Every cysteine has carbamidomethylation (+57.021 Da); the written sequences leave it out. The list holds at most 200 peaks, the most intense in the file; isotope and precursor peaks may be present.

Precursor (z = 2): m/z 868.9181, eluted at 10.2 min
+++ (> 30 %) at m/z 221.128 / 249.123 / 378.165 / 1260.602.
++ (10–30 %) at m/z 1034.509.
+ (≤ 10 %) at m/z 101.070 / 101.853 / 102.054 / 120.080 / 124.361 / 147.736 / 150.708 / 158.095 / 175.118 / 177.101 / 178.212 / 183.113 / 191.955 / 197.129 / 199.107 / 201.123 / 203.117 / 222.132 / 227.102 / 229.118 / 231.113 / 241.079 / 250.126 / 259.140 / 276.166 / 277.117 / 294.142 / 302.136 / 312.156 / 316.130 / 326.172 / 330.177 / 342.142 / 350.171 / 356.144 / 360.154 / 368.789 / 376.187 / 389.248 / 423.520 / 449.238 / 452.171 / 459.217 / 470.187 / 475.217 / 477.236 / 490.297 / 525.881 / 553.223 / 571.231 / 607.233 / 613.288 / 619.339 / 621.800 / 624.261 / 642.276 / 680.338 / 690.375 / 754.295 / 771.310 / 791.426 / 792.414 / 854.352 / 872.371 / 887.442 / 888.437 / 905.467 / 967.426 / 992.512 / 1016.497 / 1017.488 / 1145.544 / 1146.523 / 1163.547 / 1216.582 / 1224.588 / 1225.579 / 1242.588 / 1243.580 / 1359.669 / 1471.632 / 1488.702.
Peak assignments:
ion	m/z
y11	1260.602
a2	221.128
b2	249.123
b3	378.165
y9	1034.509
y8	905.467
y10	1163.547
y11-NH3	1243.580
internal PE	227.102
y12	1359.669
y6	690.375
y4	490.297
internal PE-CO	199.107
y13	1488.702
internal PEE	356.144
y7	791.426
internal FE	277.117
a2 iso1	222.132
y1	175.118
y11-H2O	1242.588
y5	619.339
b2 iso1	250.126
internal EV-CO	201.123
internal PEEN	470.187
imm(F)	120.080
b3-H2O	360.154
y2	276.166
y11-H2O^2	621.800
y9-H2O	1016.497
a3	350.171
internal EV	229.118
imm(E)	102.054
y8-NH3	888.437
b4	477.236
internal FEV	376.187
a4	449.238
y10-H2O	1145.544
internal PEENT	571.231
y2-NH3	259.140
b2-H2O	231.113
y12^2	680.338
y3	389.248
y10-NH3	1146.523
internal PEENTA	642.276
internal VP	197.129
internal EVP	326.172
y1-NH3	158.095
internal TAE	302.136
Candidate: TFEVPEENTAETITR
Est. probability: 0.99
Mods: none
Elemental formula: C74H117N19O29
Explained intensity: 92%
Cleavages seen: 13 of 14
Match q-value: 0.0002
Precursor neutral mass: 1735.822 Da
Order not shown by the fragments: T1-F2

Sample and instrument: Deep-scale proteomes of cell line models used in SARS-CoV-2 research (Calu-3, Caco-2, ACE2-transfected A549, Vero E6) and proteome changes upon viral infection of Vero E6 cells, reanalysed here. Proteolytic enzyme: trypsin. Instrument used: Orbitrap Fusion Lumos.